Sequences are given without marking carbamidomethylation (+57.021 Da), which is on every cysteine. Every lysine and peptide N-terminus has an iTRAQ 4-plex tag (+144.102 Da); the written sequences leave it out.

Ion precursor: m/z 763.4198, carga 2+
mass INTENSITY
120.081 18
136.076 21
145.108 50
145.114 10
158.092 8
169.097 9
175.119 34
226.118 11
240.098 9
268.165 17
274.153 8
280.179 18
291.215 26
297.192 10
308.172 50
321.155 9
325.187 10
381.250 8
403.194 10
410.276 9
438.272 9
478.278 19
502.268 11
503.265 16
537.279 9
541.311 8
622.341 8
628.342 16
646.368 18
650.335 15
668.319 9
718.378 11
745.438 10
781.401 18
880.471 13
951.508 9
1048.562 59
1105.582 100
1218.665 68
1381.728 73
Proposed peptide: YLGPAVLMQAYR
Assignment confidence: confident
PTMs: only the fixed ones
Chemical formula: C68[13C]3H112N17[15N]O17S
Theoretical neutral mass: 1524.8245 Da
Cleavages seen: 9 of 11
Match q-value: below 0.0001
Source protein: Succinate dehydrogenase [ubiquinone] iron-sulfur subunit, mitochondrial (Sdhb, Q9CQA3)
Position in protein: 208-219
Fragment ions: 1105.582 -> y10, 1218.665 -> y11, 1048.562 -> y9, 145.108 -> cleaved tag, 308.172 -> b1, 175.119 -> y1, 136.076 -> imm. Y, 478.278 -> b3, 781.401 -> y6, 646.368 -> b5, 280.179 -> a1, 268.165 -> int(LGP), 880.471 -> y7, 226.118 -> int(GPA), 325.187 -> int(GPAV), 745.438 -> b6, 951.508 -> y8, 668.319 -> y5, 169.097 -> int(PA), 537.279 -> y4, 321.155 -> y2-NH3, 381.250 -> int(PAVL), 158.092 -> y1-NH3

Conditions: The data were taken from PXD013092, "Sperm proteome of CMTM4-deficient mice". The sample originates from Mus musculus. Sample conditions: material: sperm; itraq mix: Cmtm4 knockout and wild type. Digestion was done with trypsin. The data come from Q Exactive.